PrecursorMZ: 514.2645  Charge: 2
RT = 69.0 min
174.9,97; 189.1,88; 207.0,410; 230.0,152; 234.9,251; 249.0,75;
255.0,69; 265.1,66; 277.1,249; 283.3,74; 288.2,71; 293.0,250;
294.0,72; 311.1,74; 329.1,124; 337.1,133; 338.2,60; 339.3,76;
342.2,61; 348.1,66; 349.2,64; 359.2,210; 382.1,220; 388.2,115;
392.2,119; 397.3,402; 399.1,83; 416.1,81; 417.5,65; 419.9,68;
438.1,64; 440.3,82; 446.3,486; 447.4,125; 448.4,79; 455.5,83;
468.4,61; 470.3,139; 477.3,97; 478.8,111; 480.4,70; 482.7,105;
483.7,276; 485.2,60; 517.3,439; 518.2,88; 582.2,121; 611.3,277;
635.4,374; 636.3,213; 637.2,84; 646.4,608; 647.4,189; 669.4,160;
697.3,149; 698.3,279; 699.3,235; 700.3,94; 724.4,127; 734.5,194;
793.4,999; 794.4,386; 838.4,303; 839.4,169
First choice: AYFEASALR, probability 99%
Mods: none
Elemental formula: C47H70N12O14
Calculated mass: 1026.5134 Da
Matched intensity: 48%
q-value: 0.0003
Stretches of unproven order: none
Annotated peaks: 793.4: y7; 646.4: y6; 446.3: y4; 517.3: y5; 207.0: a2; 397.3: y7 2+; 794.4: y7 iso1; 234.9: b2; 382.1: b3; 359.2: y3; 647.4: y6 iso1; 669.4: b6; 447.4: y4 iso1; 582.2: b5; 478.8: y8 2+; 174.9: y1; 518.2: y5 iso1; 288.2: y2; 342.2: y3-NH3

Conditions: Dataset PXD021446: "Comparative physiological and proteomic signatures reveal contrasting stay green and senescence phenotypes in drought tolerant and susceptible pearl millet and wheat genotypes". Species listed for the study: Triticum aestivum and [Pennisetum] glaucum subsp. monodii. Conditions of this sample: extract: total protein, SDS-PAGE pre-fractionated, in-gel tryptic digest. The protein sample was treated with trypsin for digestion. Spectra were acquired by CID fragmentation; the instrument was LTQ Orbitrap Elite. Low-resolution MS/MS; allow 0.5 m/z on fragment masses.